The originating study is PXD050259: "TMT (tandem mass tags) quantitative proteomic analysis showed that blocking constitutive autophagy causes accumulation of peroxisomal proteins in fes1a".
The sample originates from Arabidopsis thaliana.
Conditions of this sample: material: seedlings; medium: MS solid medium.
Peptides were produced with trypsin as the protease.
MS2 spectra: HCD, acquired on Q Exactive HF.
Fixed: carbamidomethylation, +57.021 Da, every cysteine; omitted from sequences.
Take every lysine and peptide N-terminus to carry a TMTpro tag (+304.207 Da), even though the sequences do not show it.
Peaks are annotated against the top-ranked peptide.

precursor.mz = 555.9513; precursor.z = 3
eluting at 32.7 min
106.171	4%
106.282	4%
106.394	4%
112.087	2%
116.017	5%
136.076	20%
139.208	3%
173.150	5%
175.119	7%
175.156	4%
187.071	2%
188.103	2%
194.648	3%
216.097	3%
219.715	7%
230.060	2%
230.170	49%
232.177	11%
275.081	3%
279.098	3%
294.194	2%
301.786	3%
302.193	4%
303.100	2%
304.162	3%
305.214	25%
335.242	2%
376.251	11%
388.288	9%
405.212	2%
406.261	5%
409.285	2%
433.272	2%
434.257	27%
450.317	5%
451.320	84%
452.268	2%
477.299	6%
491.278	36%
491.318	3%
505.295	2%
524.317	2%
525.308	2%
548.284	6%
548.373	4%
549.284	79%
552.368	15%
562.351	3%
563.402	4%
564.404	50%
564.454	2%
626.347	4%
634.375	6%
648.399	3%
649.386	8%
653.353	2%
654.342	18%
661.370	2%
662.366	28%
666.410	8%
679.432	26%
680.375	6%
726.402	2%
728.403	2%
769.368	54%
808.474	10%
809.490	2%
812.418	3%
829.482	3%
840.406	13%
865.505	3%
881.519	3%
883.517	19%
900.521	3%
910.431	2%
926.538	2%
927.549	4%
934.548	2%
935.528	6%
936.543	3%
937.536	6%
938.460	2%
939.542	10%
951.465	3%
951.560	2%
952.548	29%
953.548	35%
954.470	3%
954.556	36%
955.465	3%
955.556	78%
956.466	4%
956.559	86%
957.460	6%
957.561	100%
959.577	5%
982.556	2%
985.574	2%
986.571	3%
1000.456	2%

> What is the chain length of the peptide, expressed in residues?
Peptide length = 9 residues.

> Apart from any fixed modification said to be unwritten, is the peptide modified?
Negative.

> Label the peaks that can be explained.
136.08 immonium Y, 305.21 cleaved tag, 376.25 b1, 405.21 y4-17^2, 451.32 y1, 491.28 b2, 552.37 y2, 626.35 a3, 648.40 y3-18, 649.39 y3-17, 654.34 b3, 666.41 y3, 769.37 b4, 840.41 b5

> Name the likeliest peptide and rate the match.
ADYDACNTK [99%]

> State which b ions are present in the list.
b1, b2, b3, b4 and b5.

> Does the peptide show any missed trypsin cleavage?
Missed cleavages: none.

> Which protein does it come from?
Early nodulin-like protein 2 (ENODL2, Q9T076), residues 79 to 87; number of other genes with the same peptide: 3.

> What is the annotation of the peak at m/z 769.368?
Ion b4 is the peak at m/z 769.368: the first 4 residues (ADYD), charge 1+.